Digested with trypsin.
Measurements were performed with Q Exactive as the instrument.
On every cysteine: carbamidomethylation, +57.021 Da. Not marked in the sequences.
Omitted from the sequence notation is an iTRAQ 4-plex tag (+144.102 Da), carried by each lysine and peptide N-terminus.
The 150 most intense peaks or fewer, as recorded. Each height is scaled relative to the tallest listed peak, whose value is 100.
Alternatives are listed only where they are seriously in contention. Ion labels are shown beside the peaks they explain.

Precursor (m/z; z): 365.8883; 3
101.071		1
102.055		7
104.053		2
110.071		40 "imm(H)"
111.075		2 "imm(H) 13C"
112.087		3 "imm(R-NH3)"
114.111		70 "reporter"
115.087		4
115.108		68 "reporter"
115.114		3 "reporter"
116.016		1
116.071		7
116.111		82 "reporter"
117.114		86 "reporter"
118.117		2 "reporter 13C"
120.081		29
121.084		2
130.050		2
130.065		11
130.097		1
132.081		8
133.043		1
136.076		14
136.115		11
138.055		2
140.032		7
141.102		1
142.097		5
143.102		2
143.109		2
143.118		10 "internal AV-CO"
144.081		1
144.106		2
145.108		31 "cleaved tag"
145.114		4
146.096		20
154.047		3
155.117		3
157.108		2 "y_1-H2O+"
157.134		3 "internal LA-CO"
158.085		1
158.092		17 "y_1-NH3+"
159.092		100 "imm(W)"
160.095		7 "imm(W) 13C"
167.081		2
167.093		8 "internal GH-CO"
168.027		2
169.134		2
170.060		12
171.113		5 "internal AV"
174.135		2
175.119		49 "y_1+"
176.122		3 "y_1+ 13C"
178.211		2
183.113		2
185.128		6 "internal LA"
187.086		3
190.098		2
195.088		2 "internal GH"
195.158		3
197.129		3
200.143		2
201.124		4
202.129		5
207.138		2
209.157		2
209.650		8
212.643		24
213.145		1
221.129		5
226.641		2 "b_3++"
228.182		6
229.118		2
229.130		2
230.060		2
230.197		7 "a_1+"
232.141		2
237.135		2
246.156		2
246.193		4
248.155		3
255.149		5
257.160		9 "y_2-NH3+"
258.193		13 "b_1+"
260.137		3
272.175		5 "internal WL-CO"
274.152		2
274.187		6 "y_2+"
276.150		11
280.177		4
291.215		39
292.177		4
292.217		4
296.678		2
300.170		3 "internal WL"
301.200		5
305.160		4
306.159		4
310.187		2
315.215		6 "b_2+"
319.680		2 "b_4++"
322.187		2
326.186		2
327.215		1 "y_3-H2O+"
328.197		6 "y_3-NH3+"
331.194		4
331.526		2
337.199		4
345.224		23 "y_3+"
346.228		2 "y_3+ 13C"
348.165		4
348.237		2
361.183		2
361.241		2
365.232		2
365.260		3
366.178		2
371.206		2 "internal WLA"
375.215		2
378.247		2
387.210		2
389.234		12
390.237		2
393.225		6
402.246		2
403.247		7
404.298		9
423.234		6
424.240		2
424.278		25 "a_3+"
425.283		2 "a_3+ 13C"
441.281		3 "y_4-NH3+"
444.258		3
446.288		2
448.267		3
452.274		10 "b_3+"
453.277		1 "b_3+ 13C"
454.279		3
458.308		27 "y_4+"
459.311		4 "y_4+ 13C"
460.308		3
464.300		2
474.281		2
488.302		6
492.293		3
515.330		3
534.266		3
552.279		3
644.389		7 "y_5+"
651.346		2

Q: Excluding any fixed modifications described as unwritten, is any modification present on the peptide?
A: No modification to report.

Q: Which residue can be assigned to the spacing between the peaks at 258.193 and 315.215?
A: Here the gap is 57.022, a match for glycine (G) with its residue mass of 57.021.

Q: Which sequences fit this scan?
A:
1. LGHWLAVR: 99%

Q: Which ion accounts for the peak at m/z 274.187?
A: It is y_2+ at m/z 274.187: the last 2 residues (VR), charge 1+.

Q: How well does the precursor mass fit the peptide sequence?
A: Calc. m/z 365.8896, error -3.7 ppm.

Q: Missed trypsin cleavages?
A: None present.